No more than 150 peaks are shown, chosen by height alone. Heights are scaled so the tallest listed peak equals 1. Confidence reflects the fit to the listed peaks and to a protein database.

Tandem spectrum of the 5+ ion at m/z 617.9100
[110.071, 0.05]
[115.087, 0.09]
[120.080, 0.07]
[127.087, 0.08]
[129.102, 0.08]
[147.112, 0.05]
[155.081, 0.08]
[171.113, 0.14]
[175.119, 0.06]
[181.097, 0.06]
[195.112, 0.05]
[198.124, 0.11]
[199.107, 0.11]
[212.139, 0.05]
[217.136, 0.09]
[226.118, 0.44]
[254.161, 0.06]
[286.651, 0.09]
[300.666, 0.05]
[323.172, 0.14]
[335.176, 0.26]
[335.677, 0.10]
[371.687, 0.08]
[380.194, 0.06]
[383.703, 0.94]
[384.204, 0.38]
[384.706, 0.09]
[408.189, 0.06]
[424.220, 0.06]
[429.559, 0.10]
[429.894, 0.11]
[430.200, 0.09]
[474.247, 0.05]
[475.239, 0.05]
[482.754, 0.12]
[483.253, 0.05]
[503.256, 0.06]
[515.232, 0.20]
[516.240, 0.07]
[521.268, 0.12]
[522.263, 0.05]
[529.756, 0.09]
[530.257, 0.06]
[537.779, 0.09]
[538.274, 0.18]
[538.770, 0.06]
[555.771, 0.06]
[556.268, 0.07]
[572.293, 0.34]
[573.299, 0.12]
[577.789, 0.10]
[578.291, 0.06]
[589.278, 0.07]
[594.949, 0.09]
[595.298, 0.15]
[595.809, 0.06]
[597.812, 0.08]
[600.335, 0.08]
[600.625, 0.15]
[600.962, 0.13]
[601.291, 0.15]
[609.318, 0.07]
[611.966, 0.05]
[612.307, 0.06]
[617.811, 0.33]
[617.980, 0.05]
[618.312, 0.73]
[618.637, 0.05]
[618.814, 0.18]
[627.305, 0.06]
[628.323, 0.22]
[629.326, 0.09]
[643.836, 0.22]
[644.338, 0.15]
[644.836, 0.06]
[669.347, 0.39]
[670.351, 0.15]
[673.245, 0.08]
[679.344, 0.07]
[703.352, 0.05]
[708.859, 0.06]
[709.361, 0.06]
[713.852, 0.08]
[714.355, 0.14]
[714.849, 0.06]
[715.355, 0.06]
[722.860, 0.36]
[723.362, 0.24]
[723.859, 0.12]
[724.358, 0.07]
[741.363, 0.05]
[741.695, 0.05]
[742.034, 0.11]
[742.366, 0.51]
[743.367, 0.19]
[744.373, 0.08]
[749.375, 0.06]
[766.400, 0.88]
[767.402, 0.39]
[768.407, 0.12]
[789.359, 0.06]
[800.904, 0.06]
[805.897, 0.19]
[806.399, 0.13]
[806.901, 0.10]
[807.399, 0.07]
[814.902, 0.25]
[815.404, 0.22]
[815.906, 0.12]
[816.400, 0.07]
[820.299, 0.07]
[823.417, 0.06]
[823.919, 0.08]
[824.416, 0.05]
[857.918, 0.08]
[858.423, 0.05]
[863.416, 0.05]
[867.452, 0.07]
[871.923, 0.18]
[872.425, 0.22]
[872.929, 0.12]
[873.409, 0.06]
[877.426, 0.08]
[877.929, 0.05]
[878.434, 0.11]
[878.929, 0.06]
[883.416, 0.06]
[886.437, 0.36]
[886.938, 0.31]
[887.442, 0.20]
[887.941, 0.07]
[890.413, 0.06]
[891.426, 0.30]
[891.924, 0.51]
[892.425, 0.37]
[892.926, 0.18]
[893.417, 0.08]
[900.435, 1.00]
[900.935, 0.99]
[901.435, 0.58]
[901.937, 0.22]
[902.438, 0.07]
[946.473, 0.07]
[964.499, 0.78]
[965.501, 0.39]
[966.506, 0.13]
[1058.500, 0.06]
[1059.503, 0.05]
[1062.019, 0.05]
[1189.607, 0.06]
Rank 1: RPC[+57.0215]TLNPAQRYSPSNGPPQPTPPPHYR
Confidence: 99%
PTMs: carbamidomethylation on C3
Chemical formula: C135H205N43O39S
Mass error: +1.2 ppm
Matched intensity: 72%
Precursor neutral mass: 3084.514 Da
Residues the ladder does not order: R1-P2, C3-L5, P7-R10, P13-S14, P18-Q19, H25-Y26
Marked peaks: 175.119 -> y1, 475.239 -> y3, 572.293 -> y4, 286.651 -> y4++, 669.347 -> y5, 335.176 -> y5++, 766.400 -> y6, 383.703 -> y6++, 867.452 -> y7, 964.499 -> y8, 482.754 -> y8++, 1189.607 -> y10, 643.836 -> y11++, 429.559 -> y11+++, 254.161 -> b2, 628.323 -> b5, 742.366 -> b6, 371.687 -> b6++, 597.812 -> b10++, 679.344 -> b11++, 722.860 -> b12++, 814.902 -> b14++, 871.923 -> b15++, 900.435 -> b16++, 600.625 -> b16+++, 749.375 -> y6-NH3, 537.779 -> y9-H2O++, 538.274 -> y9-NH3++, 713.852 -> b12-H2O++, 805.897 -> b14-H2O++, 863.416 -> b15-NH3++, 891.426 -> b16-H2O++, 891.924 -> b16-NH3++, 127.087 -> int(GP-CO), 155.081 -> int(GP), 171.113 -> int(PT-CO), 181.097 -> int(PT-H2O), 195.112 -> int(PP), 198.124 -> int(PQ-CO), 199.107 -> int(PT), 226.118 -> int(PQ), 323.172 -> int(PPQ), 380.194 -> int(GPPQ), 424.220 -> int(PQPT), 521.268 -> int(PPQPT), 703.352 -> int(PAQRYS), 110.071 -> imm. H, 335.677 -> y5++ iso1, 384.204 -> y6++ iso1, 384.706 -> y6++ iso2, 429.894 -> y11+++ iso1, 483.253 -> y8++ iso1, 573.299 -> y4 iso1, 600.962 -> b16+++ iso1, 629.326 -> b5 iso1, 644.338 -> y11++ iso1, 644.836 -> y11++ iso2, 670.351 -> y5 iso1, 714.355 -> b12-H2O++ iso1, 723.362 -> b12++ iso1, 723.859 -> b12++ iso2, 724.358 -> b12++ iso3, 743.367 -> b6 iso1, 744.373 -> b6 iso2, 767.402 -> y6 iso1, 768.407 -> y6 iso2, 806.399 -> b14-H2O++ iso1, 806.901 -> b14-H2O++ iso2, 807.399 -> b14-H2O++ iso3, 815.404 -> b14++ iso1, 815.906 -> b14++ iso2, 872.425 -> b15++ iso1, 872.929 -> b15++ iso2, 892.425 -> b16-NH3++ iso1, 892.926 -> b16-NH3++ iso2, 900.935 -> b16++ iso1, 901.435 -> b16++ iso2, 901.937 -> b16++ iso3, 965.501 -> y8 iso1, 966.506 -> y8 iso2

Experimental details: Conditions of this sample: run type: standard. Peptides were fragmented with HCD. Sample: chemically synthesised peptides.